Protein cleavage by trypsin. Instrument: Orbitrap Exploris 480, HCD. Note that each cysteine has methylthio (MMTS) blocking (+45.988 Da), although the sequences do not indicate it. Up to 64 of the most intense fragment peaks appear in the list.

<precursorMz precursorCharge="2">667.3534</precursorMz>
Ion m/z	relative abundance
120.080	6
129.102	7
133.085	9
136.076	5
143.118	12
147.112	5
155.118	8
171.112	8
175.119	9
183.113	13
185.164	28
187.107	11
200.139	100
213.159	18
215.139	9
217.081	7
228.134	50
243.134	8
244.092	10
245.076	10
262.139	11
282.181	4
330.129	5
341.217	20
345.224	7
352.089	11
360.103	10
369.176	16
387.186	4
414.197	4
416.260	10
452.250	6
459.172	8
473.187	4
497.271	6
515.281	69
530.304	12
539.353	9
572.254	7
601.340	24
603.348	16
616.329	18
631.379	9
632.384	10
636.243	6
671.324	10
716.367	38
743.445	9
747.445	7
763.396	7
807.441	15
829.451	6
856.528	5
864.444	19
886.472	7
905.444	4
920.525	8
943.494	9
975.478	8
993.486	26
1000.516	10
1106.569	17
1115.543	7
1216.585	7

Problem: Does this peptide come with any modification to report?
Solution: No modification to report.

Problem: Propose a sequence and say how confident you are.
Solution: NLIETFTPGVDK
How sure: firm

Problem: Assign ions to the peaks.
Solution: [(200.139, "a2"), (515.281, "y5"), (228.134, "b2"), (993.486, "y9"), (341.217, "b3"), (864.444, "y8"), (616.329, "y6"), (1106.569, "y10"), (369.176, "int PGVD"), (262.139, "y2"), (215.139, "int IE-28"), (975.478, "y9-18"), (243.134, "int IE"), (763.396, "y7"), (129.102, "y1-18"), (120.080, "F immonium"), (497.271, "y5-18"), (452.250, "b4-18"), (147.112, "y1")]

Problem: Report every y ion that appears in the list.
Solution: y1, y2, y5, y6, y7, y8, y9 and y10.